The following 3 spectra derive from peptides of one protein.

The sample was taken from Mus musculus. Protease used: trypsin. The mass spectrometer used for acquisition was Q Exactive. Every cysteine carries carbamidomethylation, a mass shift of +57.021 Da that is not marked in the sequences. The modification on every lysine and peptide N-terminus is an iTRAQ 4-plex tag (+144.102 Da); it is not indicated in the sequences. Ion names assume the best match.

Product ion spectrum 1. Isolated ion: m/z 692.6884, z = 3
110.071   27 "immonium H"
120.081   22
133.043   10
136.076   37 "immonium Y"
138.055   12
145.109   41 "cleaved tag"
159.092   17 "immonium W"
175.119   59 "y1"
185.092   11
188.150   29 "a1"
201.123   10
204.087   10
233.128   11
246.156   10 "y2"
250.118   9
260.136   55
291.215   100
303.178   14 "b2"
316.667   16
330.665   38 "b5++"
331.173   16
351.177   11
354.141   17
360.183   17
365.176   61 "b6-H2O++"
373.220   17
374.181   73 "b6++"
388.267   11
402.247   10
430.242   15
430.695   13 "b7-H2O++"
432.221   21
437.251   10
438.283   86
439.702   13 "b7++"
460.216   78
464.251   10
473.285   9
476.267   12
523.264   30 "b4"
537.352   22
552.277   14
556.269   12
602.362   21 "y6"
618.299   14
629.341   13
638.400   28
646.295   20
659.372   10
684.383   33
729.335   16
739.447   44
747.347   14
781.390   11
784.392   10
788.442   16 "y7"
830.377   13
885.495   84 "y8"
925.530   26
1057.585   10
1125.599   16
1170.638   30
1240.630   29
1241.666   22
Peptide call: ASYGHSMVVDPWGTVVAR
P(correct): 99%

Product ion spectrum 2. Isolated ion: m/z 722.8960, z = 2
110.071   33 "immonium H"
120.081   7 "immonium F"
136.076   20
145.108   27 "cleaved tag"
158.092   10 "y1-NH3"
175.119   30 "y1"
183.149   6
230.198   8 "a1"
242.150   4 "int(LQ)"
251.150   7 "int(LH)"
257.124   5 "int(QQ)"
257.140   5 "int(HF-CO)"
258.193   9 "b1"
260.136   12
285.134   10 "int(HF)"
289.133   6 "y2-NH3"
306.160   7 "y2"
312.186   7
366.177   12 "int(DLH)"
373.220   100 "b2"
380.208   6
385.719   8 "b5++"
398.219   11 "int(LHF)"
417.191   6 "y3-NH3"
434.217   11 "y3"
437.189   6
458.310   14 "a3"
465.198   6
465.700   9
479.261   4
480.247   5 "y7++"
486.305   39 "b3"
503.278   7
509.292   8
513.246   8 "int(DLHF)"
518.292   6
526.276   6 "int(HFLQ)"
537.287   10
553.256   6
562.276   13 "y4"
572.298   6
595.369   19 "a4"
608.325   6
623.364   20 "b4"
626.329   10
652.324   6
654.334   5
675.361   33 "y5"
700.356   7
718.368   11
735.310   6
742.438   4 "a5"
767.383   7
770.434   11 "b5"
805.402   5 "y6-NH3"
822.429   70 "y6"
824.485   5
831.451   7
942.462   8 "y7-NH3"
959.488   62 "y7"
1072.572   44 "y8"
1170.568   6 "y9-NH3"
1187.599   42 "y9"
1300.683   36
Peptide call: IDLHFLQQMR
P(correct): 99%

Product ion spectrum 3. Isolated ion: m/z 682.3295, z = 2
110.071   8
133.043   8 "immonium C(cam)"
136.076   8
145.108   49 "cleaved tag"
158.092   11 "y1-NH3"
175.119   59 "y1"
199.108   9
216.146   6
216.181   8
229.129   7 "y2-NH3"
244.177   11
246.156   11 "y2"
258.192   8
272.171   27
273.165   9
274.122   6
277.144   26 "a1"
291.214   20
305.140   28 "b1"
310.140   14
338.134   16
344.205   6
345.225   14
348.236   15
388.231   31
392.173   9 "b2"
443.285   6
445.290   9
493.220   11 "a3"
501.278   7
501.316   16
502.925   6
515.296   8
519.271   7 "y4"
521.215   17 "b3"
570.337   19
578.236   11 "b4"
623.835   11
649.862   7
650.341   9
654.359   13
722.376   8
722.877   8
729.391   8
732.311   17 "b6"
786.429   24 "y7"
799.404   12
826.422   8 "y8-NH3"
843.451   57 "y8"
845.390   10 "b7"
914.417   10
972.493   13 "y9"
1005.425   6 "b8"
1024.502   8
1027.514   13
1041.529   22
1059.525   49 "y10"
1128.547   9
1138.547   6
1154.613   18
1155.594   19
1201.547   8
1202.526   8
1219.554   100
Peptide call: CSEGPGLCLAR
P(correct): 99%

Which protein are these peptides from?
Deaminated glutathione amidase (Nit1, Q8VDK1).

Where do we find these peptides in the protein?
ASYGHSMVVDPWGTVVAR (263-280), CSEGPGLCLAR (281-291), IDLHFLQQMR (292-301).

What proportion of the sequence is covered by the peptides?
39 of 323 residues covered (12%).